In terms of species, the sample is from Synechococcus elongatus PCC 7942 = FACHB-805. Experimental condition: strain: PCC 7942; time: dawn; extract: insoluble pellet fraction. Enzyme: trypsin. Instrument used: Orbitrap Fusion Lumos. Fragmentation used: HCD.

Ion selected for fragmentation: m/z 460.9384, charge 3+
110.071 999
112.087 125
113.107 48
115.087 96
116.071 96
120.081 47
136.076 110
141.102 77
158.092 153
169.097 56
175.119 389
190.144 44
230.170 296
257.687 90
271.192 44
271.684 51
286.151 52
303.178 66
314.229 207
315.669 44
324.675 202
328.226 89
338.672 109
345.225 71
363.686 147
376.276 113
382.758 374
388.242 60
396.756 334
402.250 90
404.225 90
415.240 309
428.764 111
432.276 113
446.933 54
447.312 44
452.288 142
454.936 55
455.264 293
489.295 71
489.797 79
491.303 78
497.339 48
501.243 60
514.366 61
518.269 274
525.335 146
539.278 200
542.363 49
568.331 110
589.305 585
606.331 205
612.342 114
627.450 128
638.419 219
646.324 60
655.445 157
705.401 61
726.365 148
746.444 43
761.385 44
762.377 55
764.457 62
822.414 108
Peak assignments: 175.119 y1 | 303.178 y3 | 404.225 y4 | 518.269 y5 | 589.305 y6 | 726.365 y7 | 363.686 y7 2+ | 542.363 b3 | 271.684 b3 2+ | 655.445 b4 | 328.226 b4 2+ | 396.756 b5 2+ | 432.276 b6 2+ | 489.295 b7 2+ | 568.331 b9 2+ | 158.092 y1-NH3 | 286.151 y3-NH3 | 501.243 y5-NH3 | 525.335 b3-NH3 | 638.419 b4-NH3 | 388.242 b5-NH3 2+ | 514.366 a3 | 627.450 a4 | 454.936 p-H2O 3+ | 455.264 p-NH3 3+ | 110.071 imm(H) | 112.087 imm(R-NH3) | 230.170 intact tag | 489.797 b7 2+ isotope
Best hit: [TMT6plex]-RGVLHANTGAR (prob. 99%)
Error: -1.1 ppm; Protein's organism: Synechococcus elongatus; Neutral mass: 1379.793 Da